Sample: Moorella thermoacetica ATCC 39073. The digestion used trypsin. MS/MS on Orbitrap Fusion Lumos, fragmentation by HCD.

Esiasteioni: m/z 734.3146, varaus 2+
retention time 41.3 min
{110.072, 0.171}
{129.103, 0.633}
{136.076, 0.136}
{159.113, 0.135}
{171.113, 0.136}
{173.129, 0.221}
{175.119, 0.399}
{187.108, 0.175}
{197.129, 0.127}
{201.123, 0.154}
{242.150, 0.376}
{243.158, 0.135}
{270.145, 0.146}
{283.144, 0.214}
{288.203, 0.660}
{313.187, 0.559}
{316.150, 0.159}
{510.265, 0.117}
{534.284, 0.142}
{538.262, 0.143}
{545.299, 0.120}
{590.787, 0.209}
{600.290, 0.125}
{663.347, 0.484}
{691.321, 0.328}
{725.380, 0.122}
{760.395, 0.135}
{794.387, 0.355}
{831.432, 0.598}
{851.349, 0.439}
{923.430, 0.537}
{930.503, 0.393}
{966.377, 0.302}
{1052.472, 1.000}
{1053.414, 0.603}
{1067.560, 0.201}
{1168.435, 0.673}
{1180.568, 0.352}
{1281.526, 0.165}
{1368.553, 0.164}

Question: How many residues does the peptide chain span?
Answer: Residues: 13.

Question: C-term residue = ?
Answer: Arginine (R)

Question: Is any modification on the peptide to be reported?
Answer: Yes, it carries carbamidomethylation on C7 and carbamidomethylation on C9.

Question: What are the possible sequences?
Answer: VSLDSDC[Carbamidomethyl]GC[Carbamidomethyl]ADLR
Probability correct: 99%
Also possible: n/a

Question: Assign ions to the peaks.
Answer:
175.119	y1
288.203	y2
691.321	y6
851.349	y7
966.377	y8
1053.414	y9
1168.435	y10
1281.526	y11
1368.553	y12
187.108	b2
159.113	a2
316.150	internal SLD
Likely interfering peptide: ESIAHVASIAANER [z=2] - b5 538.262, y7 760.395, y8 831.432, y9 930.503, y10 1067.560